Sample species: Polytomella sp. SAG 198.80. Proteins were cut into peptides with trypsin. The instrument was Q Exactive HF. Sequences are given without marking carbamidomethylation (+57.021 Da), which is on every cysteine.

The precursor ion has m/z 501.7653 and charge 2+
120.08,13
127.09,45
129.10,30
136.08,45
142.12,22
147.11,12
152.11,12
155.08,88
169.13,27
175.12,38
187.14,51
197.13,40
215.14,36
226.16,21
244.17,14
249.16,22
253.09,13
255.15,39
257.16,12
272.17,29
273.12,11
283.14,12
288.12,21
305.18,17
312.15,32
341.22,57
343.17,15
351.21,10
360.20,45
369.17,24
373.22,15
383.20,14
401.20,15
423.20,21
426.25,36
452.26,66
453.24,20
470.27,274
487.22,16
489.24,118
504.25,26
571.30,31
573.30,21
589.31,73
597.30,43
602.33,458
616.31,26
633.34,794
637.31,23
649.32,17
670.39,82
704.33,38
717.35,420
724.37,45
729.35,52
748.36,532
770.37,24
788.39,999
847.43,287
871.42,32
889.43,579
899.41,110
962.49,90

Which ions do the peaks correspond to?
y(1) +R at 175.12, y(3) +NA at 360.20, y(4) +E at 489.24, y(5) +L at 602.33, y(6) +D at 717.35, y(7) +A at 788.39, y(8) +T at 889.43, b(2) +LT at 215.14, b(4) +AD at 401.20, y(3)-NH3 at 343.17, y(8)-H2O at 871.42, b(2)-H2O at 197.13, a(2) at 187.14, internal-TAD at 288.12

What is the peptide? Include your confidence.
LTADLENAR
Probability: 99%
Not ruled out: n/a

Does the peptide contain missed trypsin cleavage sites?
Missed sites: 0.